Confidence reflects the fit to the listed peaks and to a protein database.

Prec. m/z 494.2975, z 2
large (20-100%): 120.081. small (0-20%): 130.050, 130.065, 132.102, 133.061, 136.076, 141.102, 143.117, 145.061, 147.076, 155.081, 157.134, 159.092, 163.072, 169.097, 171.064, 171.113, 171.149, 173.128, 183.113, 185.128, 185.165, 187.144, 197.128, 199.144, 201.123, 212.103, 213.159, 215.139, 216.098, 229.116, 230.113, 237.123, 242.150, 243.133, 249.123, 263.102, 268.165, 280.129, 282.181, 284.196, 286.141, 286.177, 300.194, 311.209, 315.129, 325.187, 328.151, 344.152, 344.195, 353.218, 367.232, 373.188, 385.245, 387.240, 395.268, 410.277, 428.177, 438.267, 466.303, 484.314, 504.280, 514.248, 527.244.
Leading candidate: VVTIAPGLFA
Posterior probability: 0.40
Competing matches: something else, probability 0.60
Matched peaks: 237.123 is y2 | 504.280 is y5 | 199.144 is b2 | 300.194 is b3 | 484.314 is b5 | 282.181 is b3-H2O | 395.268 is b4-H2O | 466.303 is b5-H2O | 171.149 is a2 | 268.165 is int(PGL) | 286.177 is int(TIA) | 385.245 is int(VTIA) | 120.081 is imm F

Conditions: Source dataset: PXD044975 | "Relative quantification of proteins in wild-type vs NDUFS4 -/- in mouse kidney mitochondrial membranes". The origin of the sample is Mus musculus. Sample details: material: kidney mitochondrial membranes; genotype: Ndufs4 knockout (-/-); health: Leigh syndrome model; time: age 4-5 weeks. The digestion used trypsin. Run on Q Exactive HF, fragmented with HCD.